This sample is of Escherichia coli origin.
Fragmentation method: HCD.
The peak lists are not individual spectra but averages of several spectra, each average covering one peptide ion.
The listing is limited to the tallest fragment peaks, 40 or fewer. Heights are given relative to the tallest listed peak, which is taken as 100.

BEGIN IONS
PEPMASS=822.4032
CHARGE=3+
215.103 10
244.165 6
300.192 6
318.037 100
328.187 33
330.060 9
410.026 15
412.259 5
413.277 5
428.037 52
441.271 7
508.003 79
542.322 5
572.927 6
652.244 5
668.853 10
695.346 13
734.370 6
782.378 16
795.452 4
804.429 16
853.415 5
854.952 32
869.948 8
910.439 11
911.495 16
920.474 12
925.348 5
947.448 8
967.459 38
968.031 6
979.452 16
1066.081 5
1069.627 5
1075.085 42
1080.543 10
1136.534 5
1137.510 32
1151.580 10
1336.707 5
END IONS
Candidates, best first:
1) RVDIIT[Phospho]GT[Phospho]LGKALGGASGGYTAAR (highly likely)
Modifications: phosphorylation on T6 and phosphorylation on T8; Chemical formula: C99H171N31O38P2; Theoretical neutral mass: 2464.1877 Da; Matched intensity: 23%; Cleavages seen: 8 of 23; Taxon: Escherichia coli; Residues whose order the peaks leave open: R1-L9, G10-K11, G18-R24
Peak labels: 328.187 (int. VDI); 441.271 (int. VDII); 668.853 (y15++); 695.346 (y7); 782.378 (y8); 853.415 (y9); 910.439 (y10); 967.459 (y11); 1080.543 (y12); 1151.580 (y13); 1336.707 (y15)